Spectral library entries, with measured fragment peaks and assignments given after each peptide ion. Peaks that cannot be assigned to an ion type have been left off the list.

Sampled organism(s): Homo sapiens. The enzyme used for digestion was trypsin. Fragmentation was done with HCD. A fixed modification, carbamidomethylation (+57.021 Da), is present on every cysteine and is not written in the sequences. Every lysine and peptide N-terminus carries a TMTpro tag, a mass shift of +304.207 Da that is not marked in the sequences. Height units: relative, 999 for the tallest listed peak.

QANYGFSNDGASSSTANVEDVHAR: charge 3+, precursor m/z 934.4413
110.072; 215 [H immonium]
120.081; 999 [F immonium]
136.076; 406 [Y immonium]
175.119; 485 [y1]
202.082; 167 [internal SN]
227.067; 175 [internal ED-H2O]
245.077; 208 [internal ED]
246.155; 182 [y2]
287.101; 196 [internal NDG]
383.216; 302 [y3]
433.274; 595 [b1]
482.283; 617 [y4]
504.310; 386 [b2]
618.354; 768 [b3]
726.351; 324 [y6]
781.417; 606 [b4]
838.439; 706 [b5]
939.464; 400 [y8]
985.504; 502 [b6]
1010.501; 218 [y9]
1285.607; 359 [y12]
P(correct): 99%

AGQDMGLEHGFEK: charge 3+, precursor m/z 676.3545
110.071; 999 [H immonium]
120.081; 328 [F immonium]
195.087; 124 [internal HG]
249.098; 60 [internal EH-H2O]
267.108; 65 [internal EH]
305.215; 329 [intact tag]
348.258; 64 [a1]
376.253; 239 [b1]
433.273; 86 [b2]
451.320; 525 [y1]
461.259; 229 [y5++]
561.330; 98 [b3]
580.363; 196 [y2]
650.817; 56 [b10++]
727.430; 173 [y3]
784.453; 537 [y4]
807.400; 76 [b5]
864.419; 338 [b6]
921.511; 168 [y5]
949.507; 60 [a7]
977.504; 139 [b7]
1106.544; 222 [b8]
P(correct): 99%

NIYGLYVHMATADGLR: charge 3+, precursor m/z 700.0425
110.071; 999 [H immonium]
112.087; 43 [R-NH3 immonium]
136.076; 546 [Y immonium]
158.092; 53 [y1-NH3]
175.119; 274 [y1]
305.216; 210 [intact tag]
345.225; 127 [y3]
419.260; 44 [b1]
532.344; 94 [b2]
703.376; 119 [y7]
752.427; 175 [b4]
834.411; 164 [y8]
865.512; 160 [b5]
971.470; 124 [y9]
1000.583; 46 [a6]
1028.584; 90 [b6]
P(correct): 99%

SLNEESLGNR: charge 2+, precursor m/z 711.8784
112.087; 198 [R-NH3 immonium]
158.092; 252 [y1-NH3]
175.119; 759 [y1]
272.135; 215 [y2-NH3]
289.161; 90 [y2]
305.215; 148 [intact tag]
329.156; 223 [y3-NH3]
346.182; 189 [y3]
364.252; 86 [a1]
392.247; 347 [b1]
442.241; 100 [y4-NH3]
459.267; 209 [y4]
505.331; 172 [b2]
529.269; 103 [y5-NH3]
546.298; 999 [y5]
619.373; 353 [b3]
657.330; 84 [y6-H2O]
675.339; 694 [y6]
702.874; 205 [prec-H2O++]
703.368; 248 [prec-NH3++]
720.419; 95 [a4]
748.416; 388 [b4]
804.382; 188 [y7]
849.464; 110 [a5]
877.458; 430 [b5]
901.396; 200 [y8-NH3]
918.422; 274 [y8]
946.480; 239 [b6-H2O]
964.490; 467 [b6]
1031.509; 271 [y9]
1077.573; 88 [b7]
1134.599; 99 [b8]
P(correct): 99%